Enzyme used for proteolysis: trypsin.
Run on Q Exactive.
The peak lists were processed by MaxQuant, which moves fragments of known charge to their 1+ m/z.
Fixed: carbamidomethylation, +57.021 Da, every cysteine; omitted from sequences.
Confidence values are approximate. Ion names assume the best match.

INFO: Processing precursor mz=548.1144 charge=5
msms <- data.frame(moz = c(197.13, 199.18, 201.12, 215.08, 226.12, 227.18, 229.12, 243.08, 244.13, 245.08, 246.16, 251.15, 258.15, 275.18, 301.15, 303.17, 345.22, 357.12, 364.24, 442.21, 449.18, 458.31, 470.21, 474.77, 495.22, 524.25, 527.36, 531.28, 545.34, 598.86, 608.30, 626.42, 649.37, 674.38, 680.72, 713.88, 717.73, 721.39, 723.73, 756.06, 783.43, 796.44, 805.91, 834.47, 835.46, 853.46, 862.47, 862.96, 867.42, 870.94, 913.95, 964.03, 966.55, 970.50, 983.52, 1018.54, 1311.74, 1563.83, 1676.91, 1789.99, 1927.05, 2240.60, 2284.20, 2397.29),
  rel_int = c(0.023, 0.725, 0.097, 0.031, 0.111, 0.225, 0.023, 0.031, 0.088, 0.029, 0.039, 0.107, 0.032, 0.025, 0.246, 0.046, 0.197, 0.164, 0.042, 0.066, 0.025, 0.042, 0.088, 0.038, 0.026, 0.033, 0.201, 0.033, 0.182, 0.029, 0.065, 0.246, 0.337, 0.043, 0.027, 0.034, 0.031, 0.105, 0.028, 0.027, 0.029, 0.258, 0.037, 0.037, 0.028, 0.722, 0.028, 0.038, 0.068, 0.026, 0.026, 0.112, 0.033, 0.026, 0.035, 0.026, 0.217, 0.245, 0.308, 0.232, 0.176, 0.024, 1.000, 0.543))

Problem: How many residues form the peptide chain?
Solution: Length: 24 residues.

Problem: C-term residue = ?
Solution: The residue is arginine (R).

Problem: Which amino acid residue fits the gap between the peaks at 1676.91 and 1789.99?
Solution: That is a gap of 113.08, so it matches leucine or isoleucine (L/I) (residue mass 113.08).

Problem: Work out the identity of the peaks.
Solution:
197.13  int. PV
199.18  a(2)
201.12  int. SL
227.18  b(2)
229.12  int. ID
245.08  int. DE
246.16  y(2)
251.15  int. IH
345.22  y(3)
364.24  int. IHL
458.31  y(4)
495.22  int. DEIH
545.34  y(5)
598.86  y(11)^2
674.38  y(6)
680.72  y(18)^3
713.88  y(13)^2
723.73  y(19)^3
964.03  y(17)^2
966.55  y(9)-NH3
1311.74  y(12)
1563.83  y(14)
1676.91  y(15)
1789.99  y(16)
1927.05  y(17)
2284.20  y(20)
2397.29  y(21)

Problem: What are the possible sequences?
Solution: LIIIDEIHLLHDDRGPVLESLVAR (confidence 99%)

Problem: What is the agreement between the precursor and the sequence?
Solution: The error is +0.8 ppm relative to the theoretical m/z of 548.1140.

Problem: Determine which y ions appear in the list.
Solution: y2, y3, y4, y5, y6, y11, y12, y13, y14, y15, y16, y17, y18, y19, y20 and y21.

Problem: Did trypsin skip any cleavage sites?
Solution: Cleavage did not occur after R14; the total is 1.

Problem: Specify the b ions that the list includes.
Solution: b2.